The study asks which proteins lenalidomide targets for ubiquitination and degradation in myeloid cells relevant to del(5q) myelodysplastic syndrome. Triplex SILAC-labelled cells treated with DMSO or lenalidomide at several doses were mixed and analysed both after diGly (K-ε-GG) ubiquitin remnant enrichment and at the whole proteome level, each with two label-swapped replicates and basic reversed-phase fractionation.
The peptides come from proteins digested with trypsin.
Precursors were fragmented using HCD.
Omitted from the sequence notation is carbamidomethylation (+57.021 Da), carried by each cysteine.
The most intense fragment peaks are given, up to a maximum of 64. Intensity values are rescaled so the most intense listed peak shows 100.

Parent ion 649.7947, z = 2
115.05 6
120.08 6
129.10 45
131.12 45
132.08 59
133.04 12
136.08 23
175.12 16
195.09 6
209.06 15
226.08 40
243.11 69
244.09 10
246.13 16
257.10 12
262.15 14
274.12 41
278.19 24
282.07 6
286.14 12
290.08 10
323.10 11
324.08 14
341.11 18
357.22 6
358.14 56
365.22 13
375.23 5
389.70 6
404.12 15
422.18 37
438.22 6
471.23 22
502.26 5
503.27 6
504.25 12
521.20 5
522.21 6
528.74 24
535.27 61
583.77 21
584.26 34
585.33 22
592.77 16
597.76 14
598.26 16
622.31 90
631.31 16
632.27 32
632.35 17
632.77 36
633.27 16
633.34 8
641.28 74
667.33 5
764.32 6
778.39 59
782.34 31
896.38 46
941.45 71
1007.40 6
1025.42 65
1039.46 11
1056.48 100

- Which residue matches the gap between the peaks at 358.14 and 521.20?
  The distance between the peaks is 163.06, which fits the residue mass of tyrosine (Y), 163.06.

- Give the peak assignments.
  175.12 y(1), 262.15 y(2), 422.18 y(3), 535.27 y(4), 778.39 y(6), 389.70 y(6)^2, 941.45 y(7), 471.23 y(7)^2, 1056.48 y(8), 528.74 y(8)^2, 592.77 y(9)^2, 243.11 b(2), 358.14 b(3), 521.20 b(4), 764.32 b(6), 633.27 y(5)-NH3, 1039.46 y(8)-NH3, 583.77 y(9)-H2O^2, 584.26 y(9)-NH3^2, 226.08 b(2)-NH3, 341.11 b(3)-NH3, 641.28 precursor-NH3^2, 244.09 int. QD, 246.13 int. IC-CO, 274.12 int. IC, 357.22 int. KDI, 133.04 imm(C(cam)), 136.08 imm(Y)

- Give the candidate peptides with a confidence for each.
  NQDYKDICSR
ID confidence: 99%

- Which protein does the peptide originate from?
  Type II inositol 1,4,5-trisphosphate 5-phosphatase (INPP5B, P32019), residues 492 to 501.

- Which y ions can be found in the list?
  y1, y2, y3, y4, y6, y7, y8 and y9.

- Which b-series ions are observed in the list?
  b2, b3, b4 and b6.